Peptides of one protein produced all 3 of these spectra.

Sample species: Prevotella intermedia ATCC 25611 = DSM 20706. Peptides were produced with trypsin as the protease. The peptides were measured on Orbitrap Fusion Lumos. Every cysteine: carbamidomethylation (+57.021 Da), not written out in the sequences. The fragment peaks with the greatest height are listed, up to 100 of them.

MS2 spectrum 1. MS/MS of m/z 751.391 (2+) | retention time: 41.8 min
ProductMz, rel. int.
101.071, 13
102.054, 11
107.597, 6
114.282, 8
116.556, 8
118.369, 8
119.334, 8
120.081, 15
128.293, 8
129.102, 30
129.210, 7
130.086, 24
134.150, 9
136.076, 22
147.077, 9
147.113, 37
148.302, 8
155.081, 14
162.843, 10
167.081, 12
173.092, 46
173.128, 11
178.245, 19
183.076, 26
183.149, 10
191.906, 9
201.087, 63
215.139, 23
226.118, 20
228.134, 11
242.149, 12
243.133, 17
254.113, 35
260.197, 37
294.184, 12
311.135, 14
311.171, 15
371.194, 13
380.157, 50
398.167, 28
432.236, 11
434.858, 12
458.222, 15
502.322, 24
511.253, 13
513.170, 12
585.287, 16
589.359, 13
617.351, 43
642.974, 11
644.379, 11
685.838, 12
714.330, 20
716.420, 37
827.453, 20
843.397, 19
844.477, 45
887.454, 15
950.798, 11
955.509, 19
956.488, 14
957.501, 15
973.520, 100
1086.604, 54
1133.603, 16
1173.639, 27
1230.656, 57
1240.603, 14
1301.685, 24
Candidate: EAAGSLEQVDEIIK
Posterior probability: 0.99
Assigned peaks: 973.520 y8 | 201.087 b2 | 1230.656 y11 | 1086.604 y9 | 173.092 a2 | 844.477 y7 | 617.351 y5 | 260.197 y2 | 147.113 y1 | 716.420 y6 | 254.113 b3-H2O | 129.102 y1-H2O | 398.167 b5-H2O | 1173.639 y10 | 183.076 b2-H2O | 502.322 y4 | 130.086 y1-NH3 | 1301.685 y12 | 215.139 int(LE-CO) | 827.453 y7-NH3 | 955.509 y8-H2O | 243.133 int(LE) | 458.222 int(SLEQ) | 956.488 y8-NH3 | 311.135 b4-H2O | 371.194 int(LEQ) | 511.253 b6-H2O | 101.071 Q immonium | 102.054 a1 | 228.134 int(QV)

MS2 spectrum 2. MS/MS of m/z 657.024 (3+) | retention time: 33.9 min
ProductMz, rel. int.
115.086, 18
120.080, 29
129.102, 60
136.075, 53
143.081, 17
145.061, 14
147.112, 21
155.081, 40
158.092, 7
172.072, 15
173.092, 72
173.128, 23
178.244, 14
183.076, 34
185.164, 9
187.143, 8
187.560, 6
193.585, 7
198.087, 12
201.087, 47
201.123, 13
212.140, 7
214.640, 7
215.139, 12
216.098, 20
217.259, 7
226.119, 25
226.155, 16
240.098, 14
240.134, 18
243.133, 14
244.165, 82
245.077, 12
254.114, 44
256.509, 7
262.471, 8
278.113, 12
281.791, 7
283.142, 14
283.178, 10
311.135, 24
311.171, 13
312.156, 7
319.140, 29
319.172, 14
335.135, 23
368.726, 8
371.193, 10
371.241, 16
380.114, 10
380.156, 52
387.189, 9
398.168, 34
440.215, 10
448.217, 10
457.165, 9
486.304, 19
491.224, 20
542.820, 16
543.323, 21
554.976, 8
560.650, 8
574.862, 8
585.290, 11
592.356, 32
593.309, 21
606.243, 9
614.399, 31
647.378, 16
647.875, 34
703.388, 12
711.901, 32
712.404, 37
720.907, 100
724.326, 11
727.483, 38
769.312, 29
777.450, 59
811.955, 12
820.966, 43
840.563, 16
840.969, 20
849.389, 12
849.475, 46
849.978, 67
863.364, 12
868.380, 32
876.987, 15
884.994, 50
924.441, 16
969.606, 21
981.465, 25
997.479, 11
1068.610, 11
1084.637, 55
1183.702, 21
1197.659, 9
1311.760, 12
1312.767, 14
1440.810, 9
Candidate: EAAGSLEQVDEIIKNKPK
Posterior probability: 0.99
Assigned peaks: 720.907 y12^2 | 244.165 y2 | 173.092 a2 | 849.978 y15^2 iso1 | 129.102 y1-H2O | 777.450 y13^2 | 1084.637 y9 | 884.994 y16^2 | 201.087 b2 | 849.475 y15^2 | 254.114 b3-H2O | 820.966 y14^2 | 727.483 y6 | 712.404 y12-H2O^2 iso1 | 183.076 b2-H2O | 398.168 b5-H2O | 647.875 y11-NH3^2 | 711.901 y12-H2O^2 | 592.356 y10^2 | 614.399 y5 | 311.135 b4-H2O | 173.128 int(SL-CO) | 969.606 y8 | 1183.702 y10 | 543.323 y9^2 iso1 | 147.112 y1 | 840.969 y15-NH3^2 | 216.098 int(AGS) | 486.304 y4 | 115.086 int(AA-CO) | 143.081 int(AA) | 226.155 y2-H2O | 647.378 y11-H2O^2 | 542.820 y9^2 | 840.563 y7 | 371.241 int(KNK) | 1312.767 y11 iso1 | 145.061 int(GS) | 243.133 int(LE) | 201.123 int(SL) | 245.077 int(DE) | 1311.760 y11 | 215.139 int(LE-CO) | 198.087 int(AGS-H2O) | 811.955 y14-H2O^2 | 371.193 int(LEQ) | 1440.810 y12 | 387.189 int(GSLE)

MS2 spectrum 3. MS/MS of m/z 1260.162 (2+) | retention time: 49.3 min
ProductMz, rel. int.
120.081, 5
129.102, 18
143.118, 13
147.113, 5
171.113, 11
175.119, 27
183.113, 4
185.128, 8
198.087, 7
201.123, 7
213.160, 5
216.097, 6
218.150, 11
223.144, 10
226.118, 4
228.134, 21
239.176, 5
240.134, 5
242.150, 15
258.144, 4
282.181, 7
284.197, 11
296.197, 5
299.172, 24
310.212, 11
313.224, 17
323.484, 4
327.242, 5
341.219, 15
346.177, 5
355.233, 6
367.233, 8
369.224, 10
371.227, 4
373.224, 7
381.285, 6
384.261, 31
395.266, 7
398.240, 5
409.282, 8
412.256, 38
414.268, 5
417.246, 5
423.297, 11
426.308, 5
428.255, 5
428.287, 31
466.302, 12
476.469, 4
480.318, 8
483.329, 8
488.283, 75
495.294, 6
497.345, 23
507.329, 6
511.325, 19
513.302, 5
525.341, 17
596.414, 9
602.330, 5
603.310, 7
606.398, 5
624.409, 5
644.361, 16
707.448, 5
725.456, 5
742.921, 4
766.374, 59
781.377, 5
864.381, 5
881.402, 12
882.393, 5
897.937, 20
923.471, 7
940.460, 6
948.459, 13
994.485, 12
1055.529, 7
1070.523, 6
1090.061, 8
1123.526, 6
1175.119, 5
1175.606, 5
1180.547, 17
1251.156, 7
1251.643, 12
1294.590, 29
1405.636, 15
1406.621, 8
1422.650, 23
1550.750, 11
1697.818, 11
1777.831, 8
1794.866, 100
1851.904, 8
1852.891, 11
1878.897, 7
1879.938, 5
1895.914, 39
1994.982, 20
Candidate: GLGIALVTPFKQNGEIDYDALER
Posterior probability: 0.99
Assigned peaks: 1794.866 y15 | 488.283 y4 | 766.374 y6 | 1895.914 y16 | 412.256 b5 | 384.261 a5 | 1294.590 y11 | 175.119 y1 | 497.345 a6 | 1422.650 y12 | 228.134 b3 | 1994.982 y17 | 897.937 y15^2 | 313.224 a4 | 525.341 b6 | 1180.547 y10 | 1405.636 y12-NH3 | 242.150 int(GIA) | 341.219 b4 | 143.118 a2 | 948.459 y16^2 | 994.485 y8 | 881.402 y7 | 1251.643 parent-NH3^2 | 171.113 b2 | 1550.750 y13 | 284.197 int(LGI) | 1697.818 y14 | 596.414 a7 | 1777.831 y15-NH3 | 185.128 int(IA) | 1090.061 y19^2 | 373.224 int(PFK) | 1251.156 parent-H2O^2 | 201.123 int(VT) | 1878.897 y16-NH3 | 603.310 y5 | 355.233 int(LGIA) | 1123.526 y9 | 507.329 b6-H2O | 606.398 b7-H2O | 346.177 int(TPF) | 417.246 y3 | 725.456 b8 | 1175.119 y21^2 | 213.160 int(LV) | 707.448 b8-H2O | 120.081 F immonium | 624.409 b7 | 864.381 y7-NH3 | 183.113 int(VT-H2O)

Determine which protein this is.
4-hydroxy-tetrahydrodipicolinate synthase (dapA, A0A2M8M7C7).

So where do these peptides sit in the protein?
GLGIALVTPFKQNGEIDYDALER (7-29), EAAGSLEQVDEIIK (166-179), EAAGSLEQVDEIIKNKPK (166-183).

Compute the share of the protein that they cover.
The protein has 295 residues and they cover 41 of them (14%).